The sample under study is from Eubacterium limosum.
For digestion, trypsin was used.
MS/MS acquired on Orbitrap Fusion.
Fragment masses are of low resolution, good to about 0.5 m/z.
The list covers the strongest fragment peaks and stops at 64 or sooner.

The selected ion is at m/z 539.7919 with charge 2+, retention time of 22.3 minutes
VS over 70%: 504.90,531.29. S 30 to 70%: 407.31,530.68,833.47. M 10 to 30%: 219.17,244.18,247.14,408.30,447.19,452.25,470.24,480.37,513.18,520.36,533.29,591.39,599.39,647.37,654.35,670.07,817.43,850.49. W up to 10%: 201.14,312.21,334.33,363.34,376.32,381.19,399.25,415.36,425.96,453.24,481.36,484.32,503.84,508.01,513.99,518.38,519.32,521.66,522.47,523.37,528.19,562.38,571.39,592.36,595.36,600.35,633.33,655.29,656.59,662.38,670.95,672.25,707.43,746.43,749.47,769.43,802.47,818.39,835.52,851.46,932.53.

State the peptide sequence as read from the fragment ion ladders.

The uncharged mass of the precursor at m/z 539.7919 (2+) is 1077.569 Da.

We read the y series from the C-terminus, starting from water plus a proton (19.018):
y2 244.18: +225.16 = a gap that fits K/Q + P (order open)
y3 407.31: +163.13 = Y
y4 520.36: +113.05 = L/I
y5 591.39: +71.03 = A
y6 662.38: +70.99 = A
y7 749.47: +87.09 = S
y8 850.49: +101.02 = T
MH+ minus the last y ion: 228.09 = a gap that fits D + L/I, or E + V, or M + P, or N + N (order open)

The b ions, taken from the N-terminus, build up from a proton (1.007):
b(n) 672.25: +671.24 = a gap of unknown composition
b(n) 835.52: +163.27 = Y
MH+ minus water minus the last b ion: 225.05 = a gap that fits K/Q + P (order open)

Reading, N- to C-terminus: [228.09 Da]TSAALY[225.16 Da] (unresolved stretches are given as masses). Each L may be isoleucine.

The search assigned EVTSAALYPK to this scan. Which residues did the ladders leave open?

EV accounts for the 228.09 gap (calc. 228.111).
PK accounts for the 225.16 gap (calc. 225.148).
Peptide mass: 1077.571 Da (calculated).

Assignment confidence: firm, 99%
Interpreted peaks: 244.18 = y2 | 407.31 = y3 | 520.36 = y4 | 591.39 = y5 | 662.38 = y6 | 749.47 = y7 | 850.49 = y8 | 425.96 = y8^2+ | 672.25 = b7 | 835.52 = b8 | 833.47 = y8-NH3 | 312.21 = b3-H2O | 399.25 = b4-H2O | 470.24 = b5-H2O | 654.35 = b7-H2O | 817.43 = b8-H2O | 201.14 = a2 | 530.68 = p-H2O^2+ | 408.30 = y3 isotope | 592.36 = y5 isotope | 655.29 = b7-H2O isotope | 818.39 = b8-H2O isotope | 851.46 = y8 isotope